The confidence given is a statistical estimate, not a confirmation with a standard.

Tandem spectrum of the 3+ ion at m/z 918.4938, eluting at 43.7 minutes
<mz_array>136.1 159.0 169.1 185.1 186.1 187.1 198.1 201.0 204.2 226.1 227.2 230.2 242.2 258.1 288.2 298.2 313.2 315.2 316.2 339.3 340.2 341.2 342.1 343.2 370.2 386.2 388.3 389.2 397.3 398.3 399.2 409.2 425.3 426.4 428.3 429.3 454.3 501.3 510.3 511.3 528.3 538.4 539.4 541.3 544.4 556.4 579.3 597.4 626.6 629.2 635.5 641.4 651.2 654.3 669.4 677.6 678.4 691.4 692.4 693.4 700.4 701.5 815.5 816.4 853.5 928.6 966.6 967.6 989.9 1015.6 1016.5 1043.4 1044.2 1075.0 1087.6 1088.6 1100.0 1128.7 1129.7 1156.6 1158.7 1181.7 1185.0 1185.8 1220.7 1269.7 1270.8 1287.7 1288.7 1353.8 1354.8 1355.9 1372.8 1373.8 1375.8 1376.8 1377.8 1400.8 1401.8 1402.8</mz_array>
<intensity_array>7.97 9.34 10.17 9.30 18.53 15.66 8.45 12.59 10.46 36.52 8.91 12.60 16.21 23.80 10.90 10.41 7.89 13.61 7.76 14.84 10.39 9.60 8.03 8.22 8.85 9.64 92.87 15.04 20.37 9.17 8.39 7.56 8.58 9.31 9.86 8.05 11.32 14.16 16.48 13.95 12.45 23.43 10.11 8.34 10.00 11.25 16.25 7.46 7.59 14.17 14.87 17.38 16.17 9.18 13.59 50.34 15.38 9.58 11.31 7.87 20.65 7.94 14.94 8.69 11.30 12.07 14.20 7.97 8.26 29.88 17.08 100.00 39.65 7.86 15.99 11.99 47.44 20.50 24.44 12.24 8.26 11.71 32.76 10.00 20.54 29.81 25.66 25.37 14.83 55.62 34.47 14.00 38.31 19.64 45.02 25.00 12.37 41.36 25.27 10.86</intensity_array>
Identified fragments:
m/z 204.2: y2
m/z 388.3: y4
m/z 501.3: y5
m/z 700.4: y7
m/z 815.5: y8
m/z 928.6: y9
m/z 1015.6: y10
m/z 1128.7: y11
m/z 1353.8: y13
m/z 677.6: y13^2+
m/z 1043.4: y20^2+
m/z 1100.0: y21^2+
m/z 1185.0: y23^2+
m/z 186.1: b3
m/z 315.2: b4
m/z 386.2: b5
m/z 556.4: b7
m/z 669.4: b8
m/z 1087.6: b12
m/z 1287.7: b14
m/z 1400.8: b15
m/z 370.2: y4-18
m/z 1269.7: b14-18
m/z 635.5: b14-18^2+
m/z 528.3: a7
m/z 641.4: a8
m/z 389.2: y4 isotope
m/z 701.5: y7 isotope
m/z 816.4: y8 isotope
m/z 1016.5: y10 isotope
m/z 1088.6: b12 isotope
m/z 1270.8: b14-18 isotope
m/z 1288.7: b14 isotope
m/z 1354.8: y13 isotope
m/z 1401.8: b15 isotope
Leading candidate: GAGEAGLLPALDLSIPQLSLDAQLPSGK plus a sodium ion in place of a proton (+21.982 Da), site not determined (90%)
Source protein: Periaxin (Prx, O55103)
Position in protein: 927-954
Taxon: Mus musculus
Measured neutral mass: 2752.460 Da

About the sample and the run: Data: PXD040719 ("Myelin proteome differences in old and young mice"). Species of origin: Mus musculus. Conditions of this sample: strain: C57BL/6J; material: sciatic nerve myelin fraction (pooled nerves); extract: myelin isolated by sucrose gradient ultracentrifugation. Proteins were proteolysed with trypsin. Recorded with HCD fragmentation (instrument: Orbitrap Fusion Lumos). Fragment masses are of low resolution, good to about 0.5 m/z.